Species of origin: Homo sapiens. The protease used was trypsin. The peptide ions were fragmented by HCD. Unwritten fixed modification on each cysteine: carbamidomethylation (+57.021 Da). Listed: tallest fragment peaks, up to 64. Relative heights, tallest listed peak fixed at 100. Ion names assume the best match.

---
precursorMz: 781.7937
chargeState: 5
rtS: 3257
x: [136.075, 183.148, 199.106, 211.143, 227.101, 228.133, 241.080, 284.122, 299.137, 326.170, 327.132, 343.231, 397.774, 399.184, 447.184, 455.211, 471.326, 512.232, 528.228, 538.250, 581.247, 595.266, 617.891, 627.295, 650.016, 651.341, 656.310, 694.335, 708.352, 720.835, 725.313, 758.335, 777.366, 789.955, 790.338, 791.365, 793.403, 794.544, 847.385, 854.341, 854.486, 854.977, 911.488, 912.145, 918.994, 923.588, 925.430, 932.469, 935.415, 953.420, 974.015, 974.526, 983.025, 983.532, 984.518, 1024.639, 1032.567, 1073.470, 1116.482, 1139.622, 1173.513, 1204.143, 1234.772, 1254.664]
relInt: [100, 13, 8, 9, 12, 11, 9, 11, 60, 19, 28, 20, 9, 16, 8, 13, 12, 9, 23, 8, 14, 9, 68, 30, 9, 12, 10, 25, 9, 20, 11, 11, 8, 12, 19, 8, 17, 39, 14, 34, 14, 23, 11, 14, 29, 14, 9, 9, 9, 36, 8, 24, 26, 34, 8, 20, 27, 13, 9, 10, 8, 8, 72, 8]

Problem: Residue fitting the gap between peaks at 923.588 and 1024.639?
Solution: The match is threonine (T): gap 101.051, residue mass 101.048.

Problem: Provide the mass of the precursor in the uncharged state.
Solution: 3903.932 Da, where the mass equals 5 times (m/z − 1.00728).

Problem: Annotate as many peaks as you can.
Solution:
343.23	y(3) +PVK
471.33	y(4) +K
794.54	y(7) +PII
397.77	y(7)^2+
923.59	y(8) +E
1024.64	y(9) +T
1234.77	y(11) +PL
617.89	y(11)^2+
789.96	y(14)^2+ +DTQ
854.49	y(15)^2+ +E
918.99	y(16)^2+ +E
983.03	y(17)^2+ +Q
1032.57	y(18)^2+ +V
1139.62	y(20)^2+ +TI
1204.14	y(21)^2+ +E
911.49	y(24)^3+ +PEV
327.13	b(2) +YY
725.31	b(6)
854.34	b(7) +E
953.42	b(8) +V
1116.48	b(9) +Y
1173.51	b(10) +G
974.02	y(17)-18^2+
974.53	y(17)-17^2+
935.42	b(8)-18
299.14	a(2)
925.43	a(8)
183.15	internal-PL-28
199.11	internal-PT
211.14	internal-PL
227.10	internal-PE
228.13	internal-VQ
284.12	internal-GPE
326.17	internal-PEV
399.18	internal-PTAE
447.18	internal-YGPE
455.21	internal-PEVE
528.23	internal-PTAEE
627.30	internal-PTAEEV
136.08	Y immonium
983.53	y(17)^2+ iso1

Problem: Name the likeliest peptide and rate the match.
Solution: YYPTAEEVYGPEVETIVQEEDTQPLTEPIIKPVK, 99%

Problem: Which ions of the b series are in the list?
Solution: b2, b6, b7, b8, b9 and b10.